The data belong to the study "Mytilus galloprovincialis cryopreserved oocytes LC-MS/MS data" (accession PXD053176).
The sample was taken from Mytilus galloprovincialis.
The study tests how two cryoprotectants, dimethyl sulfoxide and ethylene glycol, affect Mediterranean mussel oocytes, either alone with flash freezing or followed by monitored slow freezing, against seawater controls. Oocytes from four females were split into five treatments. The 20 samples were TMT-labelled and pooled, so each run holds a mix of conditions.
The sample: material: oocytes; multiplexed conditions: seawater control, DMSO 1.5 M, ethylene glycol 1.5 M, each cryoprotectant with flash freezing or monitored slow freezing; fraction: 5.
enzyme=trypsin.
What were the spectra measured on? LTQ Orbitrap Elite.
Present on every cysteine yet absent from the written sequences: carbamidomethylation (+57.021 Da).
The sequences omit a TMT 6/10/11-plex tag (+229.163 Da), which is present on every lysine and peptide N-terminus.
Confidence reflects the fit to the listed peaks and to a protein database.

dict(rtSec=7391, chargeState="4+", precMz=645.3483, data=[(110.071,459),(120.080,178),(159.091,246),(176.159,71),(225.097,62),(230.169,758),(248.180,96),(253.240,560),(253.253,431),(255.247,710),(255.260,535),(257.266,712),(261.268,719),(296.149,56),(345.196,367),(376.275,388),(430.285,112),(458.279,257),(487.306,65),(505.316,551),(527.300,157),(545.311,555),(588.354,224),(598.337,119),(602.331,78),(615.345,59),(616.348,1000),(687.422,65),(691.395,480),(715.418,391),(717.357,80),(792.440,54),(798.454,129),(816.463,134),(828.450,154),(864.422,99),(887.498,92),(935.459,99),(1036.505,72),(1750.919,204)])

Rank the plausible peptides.
  DISAVTAFDKEDHWEK (prob. 0.99)

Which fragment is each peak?
y1 +K	376.275
y2 +E	505.316
y3 +W	691.395
y4 +H	828.450
b1 +D	345.196
b2 +I	458.279
b3 +S	545.311
b4 +A	616.348
b5 +V	715.418
b6 +T	816.463
b7 +A	887.498
b12	1750.919
y2-H2O	487.306
b3-H2O	527.300
b4-H2O	598.337
b6-H2O	798.454
a2	430.285
a4	588.354
a5	687.422
internal-DKE	602.331
internal-DKED	717.357
imm(H)	110.071
imm(F)	120.080
imm(W)	159.091
tag ion	230.169

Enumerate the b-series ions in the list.
b1, b2, b3, b4, b5, b6, b7 and b12.

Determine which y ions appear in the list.
y1, y2, y3 and y4.

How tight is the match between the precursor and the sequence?
We calculate m/z 645.3494, so the error is -1.6 ppm.